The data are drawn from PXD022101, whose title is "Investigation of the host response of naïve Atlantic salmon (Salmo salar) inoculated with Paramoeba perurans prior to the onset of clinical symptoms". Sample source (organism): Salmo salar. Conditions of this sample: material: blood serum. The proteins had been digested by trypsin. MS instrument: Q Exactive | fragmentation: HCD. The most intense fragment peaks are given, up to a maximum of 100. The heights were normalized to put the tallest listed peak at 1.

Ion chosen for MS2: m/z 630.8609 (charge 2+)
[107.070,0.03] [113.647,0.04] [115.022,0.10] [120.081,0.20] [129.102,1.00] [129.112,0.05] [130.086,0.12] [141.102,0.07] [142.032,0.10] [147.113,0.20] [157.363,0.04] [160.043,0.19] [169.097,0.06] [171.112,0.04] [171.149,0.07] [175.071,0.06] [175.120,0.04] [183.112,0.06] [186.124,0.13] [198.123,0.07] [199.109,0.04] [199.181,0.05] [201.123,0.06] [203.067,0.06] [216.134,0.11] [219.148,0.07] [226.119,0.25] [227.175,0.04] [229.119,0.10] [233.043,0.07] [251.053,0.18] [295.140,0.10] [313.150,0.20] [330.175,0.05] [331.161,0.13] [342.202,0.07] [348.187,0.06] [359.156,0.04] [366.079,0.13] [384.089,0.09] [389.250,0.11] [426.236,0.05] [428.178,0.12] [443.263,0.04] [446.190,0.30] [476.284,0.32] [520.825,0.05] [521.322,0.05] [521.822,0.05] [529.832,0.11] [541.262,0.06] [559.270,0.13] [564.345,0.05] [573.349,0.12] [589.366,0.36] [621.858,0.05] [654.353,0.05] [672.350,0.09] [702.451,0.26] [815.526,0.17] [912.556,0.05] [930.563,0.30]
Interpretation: DSKDLLLSGK[Carbamidomethyl]K [75%]
Peak labels: 129.102 -> y1-H2O | 130.086 -> y1-NH3 | 147.113 -> y1 | 175.071 -> a2 | 183.112 -> int LS-H2O | 198.123 -> int SK-H2O | 199.181 -> int LL-CO | 201.123 -> int LS | 203.067 -> b2 | 216.134 -> int SK | 227.175 -> int LL | 229.119 -> int DL | 313.150 -> b3-H2O | 330.175 -> int SGK[Carbamidomethyl] | 331.161 -> b3 | 342.202 -> int DLL | 389.250 -> y3 | 428.178 -> b4-H2O | 443.263 -> int LSGK[Carbamidomethyl] | 446.190 -> b4 | 476.284 -> y4 | 520.825 -> y9-H2O++ | 521.322 -> y9-NH3++ | 521.822 -> y9-NH3++ M+1 | 529.832 -> y9++ | 541.262 -> b5-H2O | 559.270 -> b5 | 564.345 -> y10-H2O++ | 573.349 -> y10++ | 589.366 -> y5 | 621.858 -> precursor-H2O++ | 654.353 -> b6-H2O | 672.350 -> b6 | 702.451 -> y6 | 815.526 -> y7 | 912.556 -> y8-H2O | 930.563 -> y8